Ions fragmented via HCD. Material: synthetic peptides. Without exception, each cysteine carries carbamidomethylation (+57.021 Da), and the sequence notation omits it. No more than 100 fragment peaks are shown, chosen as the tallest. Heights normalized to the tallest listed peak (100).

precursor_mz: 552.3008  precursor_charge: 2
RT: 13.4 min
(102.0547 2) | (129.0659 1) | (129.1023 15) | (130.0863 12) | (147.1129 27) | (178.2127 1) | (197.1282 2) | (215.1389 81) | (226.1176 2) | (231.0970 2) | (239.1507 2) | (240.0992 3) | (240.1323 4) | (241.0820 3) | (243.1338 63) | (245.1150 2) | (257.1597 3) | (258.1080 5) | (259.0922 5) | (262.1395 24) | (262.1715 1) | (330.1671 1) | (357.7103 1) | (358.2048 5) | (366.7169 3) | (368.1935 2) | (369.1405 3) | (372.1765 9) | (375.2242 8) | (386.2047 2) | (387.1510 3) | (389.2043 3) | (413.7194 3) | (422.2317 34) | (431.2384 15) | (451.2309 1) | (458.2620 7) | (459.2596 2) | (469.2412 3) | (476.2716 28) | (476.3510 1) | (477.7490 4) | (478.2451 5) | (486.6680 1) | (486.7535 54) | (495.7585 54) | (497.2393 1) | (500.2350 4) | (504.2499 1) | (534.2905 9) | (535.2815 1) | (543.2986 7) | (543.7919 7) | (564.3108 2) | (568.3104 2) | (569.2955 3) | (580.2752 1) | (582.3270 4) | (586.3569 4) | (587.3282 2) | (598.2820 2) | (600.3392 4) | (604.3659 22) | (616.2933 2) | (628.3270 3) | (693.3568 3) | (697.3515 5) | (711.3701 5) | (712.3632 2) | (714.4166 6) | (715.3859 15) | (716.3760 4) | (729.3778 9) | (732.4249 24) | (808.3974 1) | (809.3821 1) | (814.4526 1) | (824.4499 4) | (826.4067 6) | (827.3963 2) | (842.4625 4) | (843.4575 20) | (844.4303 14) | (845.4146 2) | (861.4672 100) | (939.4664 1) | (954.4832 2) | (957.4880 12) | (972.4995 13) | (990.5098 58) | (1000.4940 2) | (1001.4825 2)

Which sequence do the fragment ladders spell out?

The precursor at m/z 552.3008 with charge 2+ has a neutral mass of 1102.587 Da.

y series, reading in from the C-terminus, initial value water plus a proton (19.018):
y1 147.1129: +128.0951 = K
y2 262.1395: +115.0266 = D
y3 375.2242: +113.0847 = L/I
y4 476.2716: +101.0474 = T
y5 604.3659: +128.0943 = K
y6 732.4249: +128.0590 = Q
y7 861.4672: +129.0423 = E
y8 990.5098: +129.0426 = E
Intact peptide (MH+) less the final y ion: 113.08 = L/I

Beginning at a proton (1.007), read the b ions from the N-terminus:
b2 243.1338: +242.1265 = a mass that would fit E + L/I, or K + N
b3 372.1765: +129.0427 = E
b4 500.2350: +128.0585 = Q
b5 628.3270: +128.0920 = K
b6 729.3778: +101.0508 = T
b7 842.4625: +113.0847 = L/I
b8 957.4880: +115.0255 = D
What is left from the last b ion to MH+ less water: 128.10 = K

The matching peptide is IEEQKTLDK; 1102.587 Da is its calculated mass. Caveat: nothing in these steps tells L from I.

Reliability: very strong
Fragment ions: 861.47 (y7); 215.14 (a2); 243.13 (b2); 990.51 (y8); 495.76 (y8^2+); 486.75 (y8-H2O^2+); 422.23 (y7-H2O^2+); 476.27 (y4); 147.11 (y1); 262.14 (y2); 732.42 (y6); 604.37 (y5); 843.46 (y7-H2O); 431.24 (y7^2+); 129.10 (y1-H2O); 972.50 (y8-H2O); 957.49 (b8); 130.09 (y1-NH3); 729.38 (b6); 372.18 (b3); 375.22 (y3); 543.30 (parent-H2O^2+); 543.79 (parent-NH3^2+); 458.26 (y4-H2O); 714.42 (y6-H2O); 711.37 (b6-H2O); 259.09 (internal EE); 258.11 (internal EQ); 358.20 (y6-NH3^2+); 842.46 (b7); 500.24 (b4); 586.36 (y5-H2O); 600.34 (a5); 824.45 (b7-H2O); 241.08 (internal EE-H2O); 240.10 (internal EQ-H2O); 628.33 (b5); 387.15 (internal EEQ); 366.72 (y6^2+); 369.14 (internal EEQ-H2O); 257.16 (internal QK); 386.20 (internal EQK); 102.05 (immonium E); 368.19 (internal EQK-H2O); 231.10 (internal EE-CO); 245.12 (y2-NH3); 357.71 (y6-H2O^2+); 330.17 (internal TLD)